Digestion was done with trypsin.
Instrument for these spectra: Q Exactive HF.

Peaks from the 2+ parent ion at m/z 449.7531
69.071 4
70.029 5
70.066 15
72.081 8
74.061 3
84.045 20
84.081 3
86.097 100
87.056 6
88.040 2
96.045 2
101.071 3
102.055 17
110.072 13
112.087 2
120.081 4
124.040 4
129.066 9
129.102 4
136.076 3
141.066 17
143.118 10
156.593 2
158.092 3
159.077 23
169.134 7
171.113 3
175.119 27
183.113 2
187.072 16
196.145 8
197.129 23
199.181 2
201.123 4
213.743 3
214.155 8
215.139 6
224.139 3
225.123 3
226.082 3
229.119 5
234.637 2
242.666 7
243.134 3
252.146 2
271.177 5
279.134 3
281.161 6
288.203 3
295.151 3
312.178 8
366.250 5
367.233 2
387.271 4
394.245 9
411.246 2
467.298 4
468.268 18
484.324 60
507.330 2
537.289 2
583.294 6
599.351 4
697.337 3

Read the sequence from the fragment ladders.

In neutral form, the 2+ precursor at m/z 449.7531 has a mass of 897.492 Da.

Start at 19.018 (water plus a proton) and follow the y series from the C-terminus:
y1 175.119: +156.101 = R
y2 288.203: +113.084 = L/I
y3 387.271: +99.068 = V
y4 484.324: +97.053 = P
y5 599.351: +115.027 = D
From the end of the y ladder to the whole peptide (MH+): 299.15 = a mass that would fit L/I + W

Together the steps give [299.15 Da]DPVLR, with each open stretch written as its mass. Each L may be isoleucine.

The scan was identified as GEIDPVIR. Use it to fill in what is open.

Gap 299.15 -> GEI (299.148)
Calculated mass 897.492 Da; observed 897.492 Da.

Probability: 0.99
Annotated peaks: imm P = 70.066; imm V = 72.081; imm E-H2O = 84.045; imm L/I = 86.097; imm D = 88.040; imm E = 102.055; imm R-NH3 = 112.087; y1-NH3 = 158.092; a2 = 159.077; int. PV-CO = 169.134; y1 = 175.119; b2 = 187.072; int. PV = 197.129; int. ID-CO = 201.123; int. EI-CO = 215.139; int. EI-H2O = 225.123; int. ID = 229.119; y4++ = 242.666; int. EI = 243.134; y2-NH3 = 271.177; y2 = 288.203; y3 = 387.271; y4-NH3 = 467.298; y4 = 484.324; y5 = 599.351